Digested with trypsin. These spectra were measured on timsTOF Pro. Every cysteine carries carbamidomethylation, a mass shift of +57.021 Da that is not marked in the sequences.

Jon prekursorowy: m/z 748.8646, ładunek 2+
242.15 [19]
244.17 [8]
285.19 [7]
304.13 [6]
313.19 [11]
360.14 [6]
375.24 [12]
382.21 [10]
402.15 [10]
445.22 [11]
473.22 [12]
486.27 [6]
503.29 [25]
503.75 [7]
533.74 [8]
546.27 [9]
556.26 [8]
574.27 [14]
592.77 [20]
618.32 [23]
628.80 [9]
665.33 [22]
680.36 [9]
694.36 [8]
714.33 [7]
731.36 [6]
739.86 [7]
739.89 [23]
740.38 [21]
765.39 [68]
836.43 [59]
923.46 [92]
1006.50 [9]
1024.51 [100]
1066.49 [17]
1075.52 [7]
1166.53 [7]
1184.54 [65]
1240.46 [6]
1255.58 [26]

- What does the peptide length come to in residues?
  A total of 14 residues.

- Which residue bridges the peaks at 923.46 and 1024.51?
  Peak-to-peak difference 101.05; matches threonine (T), residue mass 101.05.

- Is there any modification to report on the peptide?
  The answer is no.

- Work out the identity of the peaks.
  375.24 [y3]; 503.29 [y4]; 618.32 [y5]; 765.39 [y6]; 836.43 [y7]; 923.46 [y8]; 1024.51 [y9]; 1184.54 [y10]; 592.77 [y10++]; 1255.58 [y11]; 242.15 [b3]; 313.19 [b4]; 473.22 [b5]; 486.27 [y4-NH3]; 1006.50 [y9-H2O]; 503.75 [y9-H2O++]; 1166.53 [y10-H2O]; 556.26 [b6-H2O]; 285.19 [a4]; 445.22 [a5]; 739.86 [precursor-H2O++]

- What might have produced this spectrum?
  AGLACTSAFDQTVR
Chance of being right: 99%